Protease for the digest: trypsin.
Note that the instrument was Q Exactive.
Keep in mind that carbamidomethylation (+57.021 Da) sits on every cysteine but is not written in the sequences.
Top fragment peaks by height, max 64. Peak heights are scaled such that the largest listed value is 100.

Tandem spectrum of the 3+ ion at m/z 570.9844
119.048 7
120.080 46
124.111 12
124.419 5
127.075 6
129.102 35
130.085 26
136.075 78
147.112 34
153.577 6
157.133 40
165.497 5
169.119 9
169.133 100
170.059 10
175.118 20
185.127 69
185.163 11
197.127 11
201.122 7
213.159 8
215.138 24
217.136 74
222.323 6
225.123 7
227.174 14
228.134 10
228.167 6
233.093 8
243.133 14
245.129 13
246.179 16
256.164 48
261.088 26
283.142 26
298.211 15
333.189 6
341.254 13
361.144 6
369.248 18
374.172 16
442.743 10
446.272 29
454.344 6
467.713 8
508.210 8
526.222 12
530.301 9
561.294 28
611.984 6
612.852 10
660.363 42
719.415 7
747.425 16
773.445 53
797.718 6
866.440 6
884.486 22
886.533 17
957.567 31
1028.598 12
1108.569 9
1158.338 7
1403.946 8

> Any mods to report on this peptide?
No modifications to list.

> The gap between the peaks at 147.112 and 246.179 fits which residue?
The gap is 99.067, which matches valine (V), residue mass 99.068.

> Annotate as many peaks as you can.
147.112: y1
246.179: y2
747.425: y7
884.486: y8
442.743: y8^2
612.852: y11^2
245.129: b2
374.172: b3
129.102: y1-H2O
130.085: y1-NH3
341.254: y3-H2O
217.136: a2

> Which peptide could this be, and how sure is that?
IMELLNLHTTADLVK, 99%

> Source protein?
Response regulator, LuxR family (NITMOv2_4038, A0A0K2GIJ7), residues 189 to 203.

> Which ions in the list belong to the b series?
b2 and b3.

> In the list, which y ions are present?
y1, y2, y7, y8 and y11.

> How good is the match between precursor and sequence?
Calculated m/z: 570.9868; error: -4.2 ppm.